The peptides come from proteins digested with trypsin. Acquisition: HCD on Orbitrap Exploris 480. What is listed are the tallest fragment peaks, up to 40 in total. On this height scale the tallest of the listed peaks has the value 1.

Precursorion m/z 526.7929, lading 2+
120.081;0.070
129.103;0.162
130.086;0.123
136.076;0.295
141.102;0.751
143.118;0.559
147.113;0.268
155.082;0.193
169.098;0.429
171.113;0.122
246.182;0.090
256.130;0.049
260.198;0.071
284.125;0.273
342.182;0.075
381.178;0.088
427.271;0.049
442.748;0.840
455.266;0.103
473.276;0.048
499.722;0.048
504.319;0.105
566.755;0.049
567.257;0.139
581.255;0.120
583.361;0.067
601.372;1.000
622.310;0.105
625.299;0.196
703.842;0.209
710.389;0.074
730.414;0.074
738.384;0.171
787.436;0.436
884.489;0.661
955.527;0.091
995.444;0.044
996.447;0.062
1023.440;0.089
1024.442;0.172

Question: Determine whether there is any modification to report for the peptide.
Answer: No, there is none to report.

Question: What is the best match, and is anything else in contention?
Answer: PAPGEPPFIK
Confidence: 99%

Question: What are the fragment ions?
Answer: 120.081 -> immonium F; 129.103 -> y1-H2O; 130.086 -> y1-NH3; 141.102 -> a2; 147.113 -> y1; 155.082 -> internal-PG; 169.098 -> b2; 260.198 -> y2; 284.125 -> internal-PGE; 342.182 -> internal-PPF; 381.178 -> internal-PGEP; 442.748 -> y8++; 455.266 -> internal-PPFI; 504.319 -> y4; 601.372 -> y5; 625.299 -> internal-PGEPPF; 730.414 -> y6; 787.436 -> y7; 884.489 -> y8; 955.527 -> y9

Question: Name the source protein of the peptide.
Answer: Biotin carboxyl carrier protein of acetyl-CoA carboxylase 1, chloroplastic (BCCP1, Q42533), residues 218 to 227 (not unique: other genes encoding it, 2).

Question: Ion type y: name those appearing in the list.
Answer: y1, y2, y4, y5, y6, y7, y8 and y9.

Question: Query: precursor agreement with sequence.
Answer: The expected m/z is 526.7924, making the error +1.0 ppm.

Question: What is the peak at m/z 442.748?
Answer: That peak, m/z 442.748, is y8++: the last 8 residues (PGEPPFIK), charge 2+.